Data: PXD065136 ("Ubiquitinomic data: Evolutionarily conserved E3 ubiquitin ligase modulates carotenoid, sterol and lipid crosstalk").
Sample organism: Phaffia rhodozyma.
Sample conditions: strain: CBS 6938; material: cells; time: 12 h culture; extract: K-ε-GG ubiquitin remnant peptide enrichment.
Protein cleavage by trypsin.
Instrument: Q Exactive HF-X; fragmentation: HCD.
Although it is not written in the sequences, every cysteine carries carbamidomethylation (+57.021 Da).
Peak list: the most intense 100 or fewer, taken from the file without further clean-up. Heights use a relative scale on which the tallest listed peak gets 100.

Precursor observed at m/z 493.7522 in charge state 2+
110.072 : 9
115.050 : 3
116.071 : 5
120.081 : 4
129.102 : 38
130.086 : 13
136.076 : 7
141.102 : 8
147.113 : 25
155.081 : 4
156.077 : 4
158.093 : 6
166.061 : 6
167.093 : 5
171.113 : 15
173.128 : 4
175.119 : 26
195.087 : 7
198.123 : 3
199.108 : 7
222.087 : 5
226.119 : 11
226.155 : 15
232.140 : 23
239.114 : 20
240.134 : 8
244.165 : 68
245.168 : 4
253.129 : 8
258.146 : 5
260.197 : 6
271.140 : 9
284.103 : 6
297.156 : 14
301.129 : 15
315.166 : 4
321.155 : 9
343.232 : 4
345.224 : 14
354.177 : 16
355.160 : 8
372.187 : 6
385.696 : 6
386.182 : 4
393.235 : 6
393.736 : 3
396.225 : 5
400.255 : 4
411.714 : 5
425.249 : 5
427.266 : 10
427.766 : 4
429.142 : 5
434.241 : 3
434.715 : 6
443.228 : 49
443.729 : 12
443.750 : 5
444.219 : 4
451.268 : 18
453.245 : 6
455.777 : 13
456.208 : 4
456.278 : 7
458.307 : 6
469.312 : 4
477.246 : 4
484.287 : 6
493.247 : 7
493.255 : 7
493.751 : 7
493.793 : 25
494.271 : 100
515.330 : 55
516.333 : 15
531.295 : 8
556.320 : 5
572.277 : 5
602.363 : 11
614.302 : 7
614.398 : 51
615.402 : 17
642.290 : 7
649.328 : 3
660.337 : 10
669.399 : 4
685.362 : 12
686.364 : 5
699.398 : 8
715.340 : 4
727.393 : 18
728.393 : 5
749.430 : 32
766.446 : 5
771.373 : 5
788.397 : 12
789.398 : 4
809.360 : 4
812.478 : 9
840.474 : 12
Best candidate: TPQEMGVPK
Reliability: 99%
Modified residues: none | Chemical formula: C42H71N11O14S | Mass error: -0.4 ppm | Matched intensity: 28% | From protein: Multidrug/pheromone exporter, ABC superfamily (A0A0F7SQF8) | Observed mass: 985.490 Da
Identified fragments:
147.11	y1
244.17	y2
343.23	y3
400.26	y4
531.30	y5
660.34	y6
788.40	y7
443.23	y8^2
199.11	b2
456.21	b4
129.10	y1-18
130.09	y1-17
226.16	y2-18
771.37	y7-17
385.70	y7-18^2
434.72	y8-17^2
171.11	a2
493.75	precursor^2
355.16	PQE internal
642.29	PQEMGV internal
245.17	y2 isotope
443.73	y8^2 isotope
789.40	y7 isotope